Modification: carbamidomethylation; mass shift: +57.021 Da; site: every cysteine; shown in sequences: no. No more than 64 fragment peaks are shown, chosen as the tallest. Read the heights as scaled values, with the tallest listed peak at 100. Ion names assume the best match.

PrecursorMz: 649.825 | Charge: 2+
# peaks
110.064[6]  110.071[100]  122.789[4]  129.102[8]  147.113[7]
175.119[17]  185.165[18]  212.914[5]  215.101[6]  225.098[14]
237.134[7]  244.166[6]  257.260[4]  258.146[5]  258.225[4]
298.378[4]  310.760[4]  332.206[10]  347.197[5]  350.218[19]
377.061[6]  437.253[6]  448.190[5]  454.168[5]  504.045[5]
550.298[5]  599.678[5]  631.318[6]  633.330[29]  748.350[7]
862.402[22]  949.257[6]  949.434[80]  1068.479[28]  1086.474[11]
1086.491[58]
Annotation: y1 +R at 175.119, y6 at 633.330, y7 +D at 748.350, y8 +N at 862.402, y9 +S at 949.434, y10 +H at 1086.491, b3 +LVH at 350.218, b4 +S at 437.253, y10-18 at 1068.479, b3-18 at 332.206, a2 at 185.165, int(HS) at 225.098, int(VH) at 237.134, int(HSND) at 454.168, Imm-H at 110.071
First choice: LVHSNDGTQTAR
P(correct): 0.99
Runners-up: nothing close
Modifications: none
Chemical formula: C52H87N19O20
Intensity explained: 79%
From protein: RCG35999, isoform CRA_b (Smtn, A6IKC2)
Protein positions: 674-685
Species: Rattus norvegicus
Order not shown by the fragments: L1-V2, G7-A11

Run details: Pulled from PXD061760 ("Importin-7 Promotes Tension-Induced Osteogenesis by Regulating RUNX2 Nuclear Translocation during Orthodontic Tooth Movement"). The sample originates from Rattus norvegicus. Recorded for this sample: material: bone marrow mesenchymal stem cells (lysate); pull-down: anti-IPO7 antibody; extract: immunoprecipitate. Proteins were proteolysed with trypsin. Source instrument: Q Exactive. Multiply charged fragments may be listed at their singly charged m/z, since the data were charge-deconvoluted.